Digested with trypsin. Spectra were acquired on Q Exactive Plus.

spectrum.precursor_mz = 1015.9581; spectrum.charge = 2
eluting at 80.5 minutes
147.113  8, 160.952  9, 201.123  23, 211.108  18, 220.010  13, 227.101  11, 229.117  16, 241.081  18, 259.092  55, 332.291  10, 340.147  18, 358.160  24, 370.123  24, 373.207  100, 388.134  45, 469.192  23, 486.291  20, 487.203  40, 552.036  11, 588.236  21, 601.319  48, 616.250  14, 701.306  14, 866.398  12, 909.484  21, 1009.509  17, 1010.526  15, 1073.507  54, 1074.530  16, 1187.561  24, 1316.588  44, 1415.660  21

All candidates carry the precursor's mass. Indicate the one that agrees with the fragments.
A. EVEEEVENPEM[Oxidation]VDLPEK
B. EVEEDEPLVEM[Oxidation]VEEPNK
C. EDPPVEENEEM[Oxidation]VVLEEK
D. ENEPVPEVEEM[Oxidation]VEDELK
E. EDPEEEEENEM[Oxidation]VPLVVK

A (EVEEEVENPEM[Oxidation]VDLPEK). b and y ions matched in the spectrum: 12 for A, 4 for B, 1 for C, 1 for D and 1 for E.

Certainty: firm, 99%
Interpreted peaks: 147.113 y1 | 201.123 a2 | 211.108 b2-H2O | 227.101 internal-PE | 229.117 b2 | 241.081 internal-EE-H2O | 259.092 internal-EE | 340.147 b3-H2O | 358.160 b3 | 370.123 internal-EEE-H2O | 373.207 y3 | 388.134 internal-EEE | 469.192 b4-H2O | 486.291 y4 | 487.203 b4 | 588.236 internal-PEM[Oxidation]VD | 601.319 y5 | 616.250 b5 | 1073.507 y9 | 1187.561 y10 | 1316.588 y11 | 1415.660 y12